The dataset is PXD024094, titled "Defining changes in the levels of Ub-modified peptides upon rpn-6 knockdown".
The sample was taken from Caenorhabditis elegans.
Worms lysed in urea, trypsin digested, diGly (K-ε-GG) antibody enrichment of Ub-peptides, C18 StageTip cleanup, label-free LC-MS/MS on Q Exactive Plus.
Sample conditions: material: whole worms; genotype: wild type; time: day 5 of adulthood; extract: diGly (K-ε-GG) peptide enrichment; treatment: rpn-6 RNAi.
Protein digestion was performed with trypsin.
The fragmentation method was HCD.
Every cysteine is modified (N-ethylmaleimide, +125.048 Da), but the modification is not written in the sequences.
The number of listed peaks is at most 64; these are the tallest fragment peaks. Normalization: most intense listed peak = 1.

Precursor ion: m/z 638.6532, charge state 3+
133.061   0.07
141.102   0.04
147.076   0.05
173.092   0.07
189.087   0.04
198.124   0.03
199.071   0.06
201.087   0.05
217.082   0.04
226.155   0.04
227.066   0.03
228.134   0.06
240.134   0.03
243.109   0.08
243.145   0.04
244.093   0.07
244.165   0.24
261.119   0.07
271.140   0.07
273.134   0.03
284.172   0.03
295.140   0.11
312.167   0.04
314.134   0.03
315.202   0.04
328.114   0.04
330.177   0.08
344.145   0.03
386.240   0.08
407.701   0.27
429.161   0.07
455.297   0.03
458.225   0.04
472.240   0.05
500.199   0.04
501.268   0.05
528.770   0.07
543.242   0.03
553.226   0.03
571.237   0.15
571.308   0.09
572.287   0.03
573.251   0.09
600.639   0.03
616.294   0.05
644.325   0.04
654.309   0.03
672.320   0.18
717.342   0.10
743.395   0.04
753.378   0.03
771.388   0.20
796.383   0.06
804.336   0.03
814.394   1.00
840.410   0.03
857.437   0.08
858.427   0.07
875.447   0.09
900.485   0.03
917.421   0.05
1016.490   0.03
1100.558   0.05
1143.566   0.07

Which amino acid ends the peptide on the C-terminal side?
It is lysine (K).

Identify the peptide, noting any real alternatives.
AEKEDVVSK[GG]PTDDAAPK
Confidence: 99%

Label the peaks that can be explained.
814.394  y8
407.701  y8^2
244.165  y2
771.388  b7
672.320  b6
571.237  int PTDDAA
717.342  y7
573.251  b5
386.240  y4
857.437  y15^2
330.177  int SK[GG]
528.770  y9^2
173.092  a2
858.427  b8
429.161  int PTDD
1143.566  y10
796.383  y8-18
199.071  int TD-18
616.294  y6
1100.558  b9
501.268  y5
472.240  int KEDV
201.087  b2
217.082  int TD
312.167  int SK[GG]-18
226.155  y2-18
315.202  y3
458.225  b4
743.395  a7
189.087  int TD-28
644.325  a6
500.199  int PTDDA
314.134  int PTD
654.309  b6-18
840.410  b8-18
344.145  int EDV
753.378  b7-18
572.287  y10^2
240.134  int AAP

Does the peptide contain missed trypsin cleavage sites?
Missed sites: 1, after K3.

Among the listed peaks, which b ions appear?
b2, b4, b5, b6, b7, b8 and b9.

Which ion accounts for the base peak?
At m/z 814.394: y8, corresponding to the last 8 residues (PTDDAAPK), charge 1+.

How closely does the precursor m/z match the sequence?
The calculated m/z comes out at 638.6532, for an error of 0.0 ppm.